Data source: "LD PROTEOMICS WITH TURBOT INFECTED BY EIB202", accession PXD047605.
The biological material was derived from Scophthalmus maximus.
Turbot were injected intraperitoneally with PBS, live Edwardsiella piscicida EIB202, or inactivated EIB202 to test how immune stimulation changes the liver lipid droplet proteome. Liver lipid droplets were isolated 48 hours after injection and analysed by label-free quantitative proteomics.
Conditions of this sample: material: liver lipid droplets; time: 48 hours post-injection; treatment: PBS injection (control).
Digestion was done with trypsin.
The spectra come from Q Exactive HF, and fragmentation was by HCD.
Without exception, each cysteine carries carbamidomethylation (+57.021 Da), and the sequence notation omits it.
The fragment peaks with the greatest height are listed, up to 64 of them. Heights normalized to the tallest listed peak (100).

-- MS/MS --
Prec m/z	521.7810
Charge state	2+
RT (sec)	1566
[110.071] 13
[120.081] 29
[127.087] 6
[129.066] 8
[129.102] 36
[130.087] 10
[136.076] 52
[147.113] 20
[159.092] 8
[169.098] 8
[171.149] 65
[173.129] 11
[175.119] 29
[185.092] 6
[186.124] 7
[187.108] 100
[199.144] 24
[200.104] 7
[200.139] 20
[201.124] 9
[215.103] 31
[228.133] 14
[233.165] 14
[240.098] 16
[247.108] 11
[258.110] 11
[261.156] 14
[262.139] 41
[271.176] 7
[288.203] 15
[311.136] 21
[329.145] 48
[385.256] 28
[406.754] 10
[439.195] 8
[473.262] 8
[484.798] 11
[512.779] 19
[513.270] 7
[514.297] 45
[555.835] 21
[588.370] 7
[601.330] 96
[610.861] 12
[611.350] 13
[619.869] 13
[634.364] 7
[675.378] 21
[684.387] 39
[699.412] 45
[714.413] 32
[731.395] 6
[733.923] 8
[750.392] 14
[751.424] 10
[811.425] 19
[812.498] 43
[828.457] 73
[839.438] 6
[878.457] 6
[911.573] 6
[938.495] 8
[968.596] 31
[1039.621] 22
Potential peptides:
1) DVNLSEPIR - 0.99
Molecular formula: C44H75N13O16 | Calculated monoisotopic mass: 1041.5455 Da | Precursor mass error: +1.9 ppm | Intensity explained: 44% | Cleavages seen: 7 of 8 | Residues whose order the peaks leave open: D1-V2
Peaks accounted for:
173.129: internal LS-CO
175.119: y1
187.108: a2
200.139: internal NL-CO
201.124: internal LS
215.103: b2
228.133: internal NL
271.176: y2-NH3
288.203: y2
311.136: b3-H2O
329.145: b3
385.256: y3
512.779: precursor-H2O(2+)
513.270: precursor-NH3(2+)
514.297: y4
601.330: y5
714.413: y6
811.425: y7-NH3
828.457: y7